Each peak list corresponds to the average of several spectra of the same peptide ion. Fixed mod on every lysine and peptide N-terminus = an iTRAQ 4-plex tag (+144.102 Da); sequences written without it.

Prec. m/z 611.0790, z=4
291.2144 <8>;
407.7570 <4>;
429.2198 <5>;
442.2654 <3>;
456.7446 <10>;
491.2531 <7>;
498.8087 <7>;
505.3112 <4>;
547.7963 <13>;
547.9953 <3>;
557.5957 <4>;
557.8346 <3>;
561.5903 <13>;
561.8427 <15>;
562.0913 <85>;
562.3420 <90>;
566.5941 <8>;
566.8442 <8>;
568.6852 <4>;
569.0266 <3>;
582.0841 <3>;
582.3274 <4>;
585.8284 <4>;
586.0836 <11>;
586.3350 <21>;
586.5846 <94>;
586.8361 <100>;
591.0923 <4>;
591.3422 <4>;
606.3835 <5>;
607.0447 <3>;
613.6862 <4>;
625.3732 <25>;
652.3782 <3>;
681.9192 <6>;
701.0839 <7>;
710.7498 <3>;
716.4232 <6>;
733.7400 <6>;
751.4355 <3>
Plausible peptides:
1) SQS(ph)LKS(ph)IPEKFVVDK | weak
2) S(ph)QSLKS(ph)IPEKFVVDK | weak
The site of the modification is ambiguous.
Protein match: Volume-regulated anion channel subunit LRRC8C (Lrrc8c, Q8R502)
Protein's organism: Mus musculus
Ion assignments, taking the likeliest candidate: 291.2144: y1, 407.7570: b5-98^2+, 429.2198: b3-98, 456.7446: b5^2+, 491.2531: b6-98^2+, 505.3112: y3, 547.7963: b7-98^2+, 586.5846: p-98^4+, 586.8361: p-98^4+ 13C, 625.3732: y8^2+, 681.9192: y9^2+, 716.4232: y10-98^2+

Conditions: The origin of the sample is Mus musculus. Fragmentation type: HCD.